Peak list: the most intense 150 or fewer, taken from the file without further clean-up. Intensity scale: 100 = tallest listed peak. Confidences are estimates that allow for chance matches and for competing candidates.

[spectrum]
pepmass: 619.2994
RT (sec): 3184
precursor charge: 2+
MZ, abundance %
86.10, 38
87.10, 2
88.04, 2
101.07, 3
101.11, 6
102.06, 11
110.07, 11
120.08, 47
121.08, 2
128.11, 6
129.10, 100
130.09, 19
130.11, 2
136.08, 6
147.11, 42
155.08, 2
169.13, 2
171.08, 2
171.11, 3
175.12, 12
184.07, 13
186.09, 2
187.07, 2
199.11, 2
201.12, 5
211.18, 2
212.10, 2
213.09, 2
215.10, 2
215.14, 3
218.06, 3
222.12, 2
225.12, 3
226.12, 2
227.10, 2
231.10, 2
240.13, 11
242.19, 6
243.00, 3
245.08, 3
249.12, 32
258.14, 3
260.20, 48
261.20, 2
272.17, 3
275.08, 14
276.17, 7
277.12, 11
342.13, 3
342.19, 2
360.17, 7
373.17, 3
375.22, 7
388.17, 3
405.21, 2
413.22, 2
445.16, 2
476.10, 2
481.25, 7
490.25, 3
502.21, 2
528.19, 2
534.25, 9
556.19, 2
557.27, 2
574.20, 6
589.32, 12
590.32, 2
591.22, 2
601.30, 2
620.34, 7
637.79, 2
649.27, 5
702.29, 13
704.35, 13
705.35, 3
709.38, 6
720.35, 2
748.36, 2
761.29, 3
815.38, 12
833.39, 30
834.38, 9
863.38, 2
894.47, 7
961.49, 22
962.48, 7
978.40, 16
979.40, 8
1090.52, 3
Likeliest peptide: FEKEDVDDIK
Confidence: very strong
Other possibilities: none in contention
Modifications: none; Calculated monoisotopic mass: 1236.5874 Da; Precursor error: -2.5 ppm; Intensity explained: 72%; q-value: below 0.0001; Observed mass: 1236.584 Da; Residues the ladder does not order: none
Interpreted peaks: {"86.10": "imm. L/I", "87.10": "imm. L/I+i", "88.04": "imm. D", "101.11": "imm. K", "102.06": "imm. E", "120.08": "imm. F", "121.08": "imm. F+i", "129.10": "y1-H2O", "130.09": "y1-NH3", "130.11": "y1-H2O+i", "147.11": "y1", "215.10": "internal-DV", "240.13": "internal-EK-H2O", "242.19": "y2-H2O", "245.08": "internal-ED", "249.12": "a2", "258.14": "internal-EK", "260.20": "y2", "261.20": "y2+i", "277.12": "b2", "373.17": "internal-KED", "375.22": "y3", "405.21": "b3", "445.16": "internal-DVDD", "481.25": "y8²⁺", "490.25": "y4", "502.21": "internal-EKED", "534.25": "b4", "589.32": "y5", "590.32": "y5+i", "649.27": "b5", "704.35": "y6", "705.35": "y6+i", "748.36": "b6", "815.38": "y7-H2O", "833.39": "y7", "863.38": "b7", "961.49": "y8", "978.40": "b8", "979.40": "b8+i", "1090.52": "y9"}

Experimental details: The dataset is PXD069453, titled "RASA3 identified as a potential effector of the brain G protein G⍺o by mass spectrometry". Origin (species): Mus musculus. Recorded for this sample: material: whole brain lysate immunoprecipitate; treatment: anti-Gαo IP, GDP; dose: 100 µM nucleotide; extract: gel plug in-gel tryptic digest. Digest: trypsin. The mass spectrometer used for acquisition was Q Exactive Plus.